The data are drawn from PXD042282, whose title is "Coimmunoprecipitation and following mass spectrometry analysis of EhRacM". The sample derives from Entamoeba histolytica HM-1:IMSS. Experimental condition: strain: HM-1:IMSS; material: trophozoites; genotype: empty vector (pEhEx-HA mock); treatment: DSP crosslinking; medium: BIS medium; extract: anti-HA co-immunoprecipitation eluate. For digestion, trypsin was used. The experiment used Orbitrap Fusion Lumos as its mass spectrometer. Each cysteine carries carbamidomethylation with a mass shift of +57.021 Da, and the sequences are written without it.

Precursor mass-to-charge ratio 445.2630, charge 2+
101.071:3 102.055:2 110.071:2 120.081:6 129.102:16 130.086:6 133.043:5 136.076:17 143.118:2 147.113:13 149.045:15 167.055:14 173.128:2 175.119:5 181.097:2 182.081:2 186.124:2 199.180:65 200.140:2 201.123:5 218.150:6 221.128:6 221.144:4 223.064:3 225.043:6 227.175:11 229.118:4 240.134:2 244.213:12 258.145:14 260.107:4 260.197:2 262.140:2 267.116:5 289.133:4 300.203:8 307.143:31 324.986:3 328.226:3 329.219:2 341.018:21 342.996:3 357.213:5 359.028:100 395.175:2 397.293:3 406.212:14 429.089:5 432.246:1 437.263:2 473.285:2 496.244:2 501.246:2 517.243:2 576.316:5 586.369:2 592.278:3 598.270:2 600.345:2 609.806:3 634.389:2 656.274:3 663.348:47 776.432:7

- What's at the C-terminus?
  K = lysine.

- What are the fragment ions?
  - 129.10: y(1)-18
- 130.09: y(1)-17
- 133.04: imm(C(cam))
- 147.11: y(1)
- 199.18: a(2)
- 227.18: b(2)
- 240.13: int ISG-18
- 258.15: int ISG
- 289.13: y(2)-18
- 307.14: y(2)
- 357.21: int SGIV
- 406.21: y(3)
- 576.32: y(5)
- 663.35: y(6)
- 776.43: y(7)

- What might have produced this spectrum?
  1. LISGIVCK | near certain

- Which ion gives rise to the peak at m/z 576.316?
  That peak, m/z 576.316, is y(5): the last 5 residues (GIVCK), charge 1+.

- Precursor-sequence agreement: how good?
  Theory gives m/z 445.2624; the error is then +1.3 ppm.

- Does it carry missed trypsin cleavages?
  No missed sites.

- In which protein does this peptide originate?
  WD domain containing protein (EHI_103410, A0A8U0WQ03), residues 397 to 404.